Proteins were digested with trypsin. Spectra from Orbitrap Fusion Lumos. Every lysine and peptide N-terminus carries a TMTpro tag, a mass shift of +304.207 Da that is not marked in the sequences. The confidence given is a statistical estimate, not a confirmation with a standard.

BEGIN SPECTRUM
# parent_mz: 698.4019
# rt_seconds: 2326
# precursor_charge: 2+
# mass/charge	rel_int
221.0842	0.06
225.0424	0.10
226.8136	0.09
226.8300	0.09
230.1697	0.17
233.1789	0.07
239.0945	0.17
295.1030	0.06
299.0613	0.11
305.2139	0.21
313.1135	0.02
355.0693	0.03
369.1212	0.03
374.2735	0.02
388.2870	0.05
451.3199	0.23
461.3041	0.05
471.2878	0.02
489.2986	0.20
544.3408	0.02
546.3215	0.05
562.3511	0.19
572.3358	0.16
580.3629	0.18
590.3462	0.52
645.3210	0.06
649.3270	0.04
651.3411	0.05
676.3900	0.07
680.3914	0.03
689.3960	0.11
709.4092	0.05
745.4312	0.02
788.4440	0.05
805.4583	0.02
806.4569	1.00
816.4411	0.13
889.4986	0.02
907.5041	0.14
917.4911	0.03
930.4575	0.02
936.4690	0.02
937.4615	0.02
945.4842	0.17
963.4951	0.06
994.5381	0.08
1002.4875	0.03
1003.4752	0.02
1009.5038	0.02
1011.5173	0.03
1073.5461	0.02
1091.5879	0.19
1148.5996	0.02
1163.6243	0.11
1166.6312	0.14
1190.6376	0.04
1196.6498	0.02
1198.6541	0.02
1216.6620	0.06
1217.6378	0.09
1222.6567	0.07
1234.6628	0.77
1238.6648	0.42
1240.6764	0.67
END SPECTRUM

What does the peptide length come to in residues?
The peptide is 7 residues long.

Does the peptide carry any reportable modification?
The answer is no.

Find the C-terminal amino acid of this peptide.
The residue is lysine (K).

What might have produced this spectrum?
PSTPEEK
Conf.: firm

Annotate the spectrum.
[(451.3199, "y1"), (580.3629, "y2"), (709.4092, "y3"), (806.4569, "y4"), (907.5041, "y5"), (994.5381, "y6"), (489.2986, "b2"), (590.3462, "b3"), (816.4411, "b5"), (945.4842, "b6"), (788.4440, "y4-H2O"), (889.4986, "y5-H2O"), (471.2878, "b2-H2O"), (572.3358, "b3-H2O"), (374.2735, "a1"), (461.3041, "a2"), (562.3511, "a3"), (917.4911, "a6"), (689.3960, "precursor-H2O^2+"), (305.2139, "tag ion")]

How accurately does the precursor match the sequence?
A theoretical m/z of 698.4024 puts the error at -0.7 ppm.

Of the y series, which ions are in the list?
y1, y2, y3, y4, y5 and y6.

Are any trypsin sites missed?
None.

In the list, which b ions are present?
b2, b3, b5 and b6.